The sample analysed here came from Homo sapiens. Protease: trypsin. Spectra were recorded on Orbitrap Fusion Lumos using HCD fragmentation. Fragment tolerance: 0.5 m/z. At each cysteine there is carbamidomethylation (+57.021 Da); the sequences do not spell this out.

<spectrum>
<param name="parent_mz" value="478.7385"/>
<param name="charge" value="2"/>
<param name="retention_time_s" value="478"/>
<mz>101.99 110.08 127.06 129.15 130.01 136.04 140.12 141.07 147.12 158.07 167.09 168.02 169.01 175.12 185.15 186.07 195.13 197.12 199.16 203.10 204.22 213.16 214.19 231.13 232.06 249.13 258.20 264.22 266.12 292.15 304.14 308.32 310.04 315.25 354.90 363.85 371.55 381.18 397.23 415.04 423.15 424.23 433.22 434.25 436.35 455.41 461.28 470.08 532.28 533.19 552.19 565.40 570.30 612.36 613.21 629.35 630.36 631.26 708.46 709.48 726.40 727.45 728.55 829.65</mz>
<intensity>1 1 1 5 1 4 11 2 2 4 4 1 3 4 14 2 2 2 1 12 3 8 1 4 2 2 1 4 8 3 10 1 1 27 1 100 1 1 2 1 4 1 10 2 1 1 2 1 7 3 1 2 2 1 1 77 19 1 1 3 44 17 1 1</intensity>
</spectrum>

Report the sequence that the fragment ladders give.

Precursor record: m/z 478.7385 | charge 2+ | neutral mass 955.462 Da.

Starting from water plus a proton (19.018), the y series reads from the C-terminus:
y1 175.12: +156.10 = R
y2 304.14: +129.02 = E
y3 433.22: +129.08 = E
y4 532.28: +99.06 = V
y5 629.35: +97.07 = P
y6 726.40: +97.05 = P
Difference between MH+ and the last y ion: 230.07 = a gap that could be D + D, or E + T, or M + V

Partial sequence: <230.07>PPVEER.

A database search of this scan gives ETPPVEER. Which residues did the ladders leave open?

- ET: calculated 230.090, observed 230.07
Whole peptide: calculated 955.461 Da, measured 955.462.

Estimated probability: 99%
Assigned peaks: {"158.07": "y1-NH3", "175.12": "y1", "203.10": "a2", "213.16": "b2-H2O", "231.13": "b2", "304.14": "y2", "315.25": "y5++", "363.85": "y6++", "397.23": "a4", "433.22": "y3", "434.25": "y3 iso1", "532.28": "y4", "629.35": "y5", "630.36": "y5 iso1", "709.48": "y6-NH3", "726.40": "y6", "727.45": "y6 iso1"}